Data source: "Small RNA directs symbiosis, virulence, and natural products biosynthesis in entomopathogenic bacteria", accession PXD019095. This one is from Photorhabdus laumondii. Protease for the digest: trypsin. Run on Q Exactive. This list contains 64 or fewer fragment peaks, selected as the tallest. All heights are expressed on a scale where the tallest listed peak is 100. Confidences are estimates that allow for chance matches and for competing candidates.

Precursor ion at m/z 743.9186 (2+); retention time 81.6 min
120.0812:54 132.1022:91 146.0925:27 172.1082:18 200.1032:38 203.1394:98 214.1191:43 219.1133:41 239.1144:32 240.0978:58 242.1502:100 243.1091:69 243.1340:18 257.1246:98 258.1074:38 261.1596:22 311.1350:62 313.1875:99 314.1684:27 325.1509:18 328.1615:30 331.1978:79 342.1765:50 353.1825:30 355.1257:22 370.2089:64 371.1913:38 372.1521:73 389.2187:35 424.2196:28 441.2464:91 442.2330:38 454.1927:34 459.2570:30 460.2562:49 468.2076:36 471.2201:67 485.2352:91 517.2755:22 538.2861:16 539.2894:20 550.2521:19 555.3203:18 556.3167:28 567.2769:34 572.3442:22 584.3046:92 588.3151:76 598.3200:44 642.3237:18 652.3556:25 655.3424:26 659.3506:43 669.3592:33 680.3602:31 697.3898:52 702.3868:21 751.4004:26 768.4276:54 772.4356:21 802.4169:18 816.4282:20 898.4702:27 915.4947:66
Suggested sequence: VNQELIAFLQQAL
Est. probability: 99%
PTMs: none; Monoisotopic mass: 1485.8191 Da; Error: +2.4 ppm; From protein: Alpha/beta fold hydrolase (GPY51_15390, A0A6L9JR79); Protein's organism: Photorhabdus laumondii; Neutral mass: 1485.823 Da; Order not fixed by the main ion series: V1-N2
Fragment matches:
| m/z | ion |
|---|---|
| 120.0812 | Imm-F |
| 132.1022 | y1 |
| 203.1394 | y2 |
| 214.1191 | b2 |
| 313.1875 | y3-H2O |
| 314.1684 | y3-NH3 |
| 325.1509 | b3-NH3 |
| 328.1615 | internal QQA |
| 331.1978 | y3 |
| 342.1765 | b3 |
| 353.1825 | internal QEL-H2O |
| 370.2089 | internal LQQ |
| 371.1913 | internal QEL |
| 372.1521 | internal NQE |
| 389.2187 | internal FLQ |
| 441.2464 | y4-H2O |
| 442.2330 | y4-NH3 |
| 454.1927 | b4-NH3 |
| 459.2570 | y4 |
| 460.2562 | internal AFLQ |
| 471.2201 | b4 |
| 485.2352 | internal NQEL |
| 517.2755 | internal FLQQ |
| 555.3203 | y5-NH3 |
| 556.3167 | a5 |
| 567.2769 | b5-NH3 |
| 572.3442 | y5 |
| 584.3046 | b5 |
| 680.3602 | b6-NH3 |
| 697.3898 | b6 |
| 702.3868 | y6-NH3 |
| 751.4004 | b7-NH3 |
| 768.4276 | b7 |
| 898.4702 | b8-NH3 |
| 915.4947 | b8 |